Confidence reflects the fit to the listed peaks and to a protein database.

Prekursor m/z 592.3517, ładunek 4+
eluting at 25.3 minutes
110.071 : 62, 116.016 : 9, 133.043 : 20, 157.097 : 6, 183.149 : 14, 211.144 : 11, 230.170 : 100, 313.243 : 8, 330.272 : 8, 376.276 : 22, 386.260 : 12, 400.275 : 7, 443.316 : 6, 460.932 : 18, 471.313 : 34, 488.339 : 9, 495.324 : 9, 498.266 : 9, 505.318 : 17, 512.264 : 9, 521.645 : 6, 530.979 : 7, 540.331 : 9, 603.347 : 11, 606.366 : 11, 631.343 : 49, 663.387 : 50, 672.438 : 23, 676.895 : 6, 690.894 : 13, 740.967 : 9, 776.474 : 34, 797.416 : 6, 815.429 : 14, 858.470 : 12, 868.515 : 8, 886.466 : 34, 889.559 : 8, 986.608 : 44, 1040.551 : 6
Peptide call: [TMT6plex]-IGAC[Carbamidomethyl]PSAHK[TMT6plex]PLLGTEK[TMT6plex]
Assignment confidence: 0.99
PTMs: a TMT 6/10/11-plex tag on the N-terminus, carbamidomethylation on C4, a TMT 6/10/11-plex tag on K9 and a TMT 6/10/11-plex tag on K16; Elemental formula: C97[13C]12H183N24[15N]3O28S; Calculated monoisotopic mass: 2365.3760 Da; Precursor mass error: +0.7 ppm; Bonds covered: 13 of 15; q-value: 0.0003; From protein: Prosaposin (PSAP, P07602); Residues: 479-494; Neutral mass: 2365.378 Da; Residues the ladder does not order: I1-G2, P5-S6
Explained peaks:
376.276 → y1+
505.318 → y2+
606.366 → y3+
663.387 → y4+
776.474 → y5+
889.559 → y6+
986.608 → y7+
672.438 → y8++
740.967 → y9++
400.275 → b2+
471.313 → b3+
631.343 → b4+
815.429 → b6+
886.466 → b7+
512.264 → b8++
690.894 → b9++
460.932 → b9+++
530.979 → b11+++
797.416 → b6-H2O+
443.316 → a3+
603.347 → a4+
858.470 → a7+
183.149 → int PL-CO
211.144 → int PL
495.324 → int HK[TMT6plex]
110.071 → immonium H
133.043 → immonium C(cam)
230.170 → whole tag

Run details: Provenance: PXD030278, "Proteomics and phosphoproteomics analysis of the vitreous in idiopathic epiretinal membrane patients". The sample comes from Homo sapiens. The sample: material: vitreous humor. The peptides come from proteins digested with trypsin. Fragmentation was carried out by HCD, with Orbitrap Exploris 480 as the instrument.